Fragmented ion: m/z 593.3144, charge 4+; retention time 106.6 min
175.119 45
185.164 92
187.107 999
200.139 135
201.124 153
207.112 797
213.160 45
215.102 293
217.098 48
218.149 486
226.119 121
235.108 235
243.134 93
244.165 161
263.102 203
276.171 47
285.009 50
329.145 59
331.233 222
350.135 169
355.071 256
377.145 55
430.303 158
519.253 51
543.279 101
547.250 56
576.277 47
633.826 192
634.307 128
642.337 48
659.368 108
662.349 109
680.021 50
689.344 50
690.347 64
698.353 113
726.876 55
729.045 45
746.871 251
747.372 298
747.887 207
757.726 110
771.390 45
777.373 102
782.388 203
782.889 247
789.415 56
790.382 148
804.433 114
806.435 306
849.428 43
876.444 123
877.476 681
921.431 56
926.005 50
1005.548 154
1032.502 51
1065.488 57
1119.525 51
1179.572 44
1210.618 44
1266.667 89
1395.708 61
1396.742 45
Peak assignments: 218.149 is y2; 331.233 is y3; 430.303 is y4; 659.368 is y6; 806.435 is y7; 877.476 is y8; 1005.548 is y9; 1266.667 is y11; 1395.708 is y12; 698.353 is y12^2; 747.887 is y13^2; 804.433 is y14^2; 926.005 is y16^2; 757.726 is y20^3; 187.107 is b2; 876.444 is b8; 747.372 is b13^2; 782.889 is b14^2; 200.139 is y2-H2O; 201.124 is y2-NH3; 642.337 is y6-NH3; 789.415 is y7-NH3; 689.344 is y12-H2O^2; 185.164 is int. LV-CO; 207.112 is int. SF-CO; 213.160 is int. LV; 215.102 is int. DV; 217.098 is int. SF-H2O; 235.108 is int. SF; 263.102 is int. FD; 276.171 is int. FK; 329.145 is int. NDV; 350.135 is int. SFD; 377.145 is int. FND; 519.253 is int. ENFK
Matches:
* VSFDADKLVENFKAFNDVIAK: 99%
Chemical formula: C109H168N26O33
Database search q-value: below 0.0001
From protein: Large ribosomal subunit protein uL1 (rplA, Q8DSY0)
Order not shown by the fragments: F3-A5, D6-K7, N11-F12, N16-D17, A20-K21

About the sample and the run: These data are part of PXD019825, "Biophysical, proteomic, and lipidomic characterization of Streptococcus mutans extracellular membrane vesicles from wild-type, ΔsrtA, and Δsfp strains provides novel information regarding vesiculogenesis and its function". The sample was prepared from Streptococcus mutans serotype C. Sample details: material: cytoplasmic membrane; medium: Terleckyj defined medium; genotype: srtA deletion. The protein sample was treated with trypsin for digestion. Measurements were performed with Q Exactive HF as the instrument.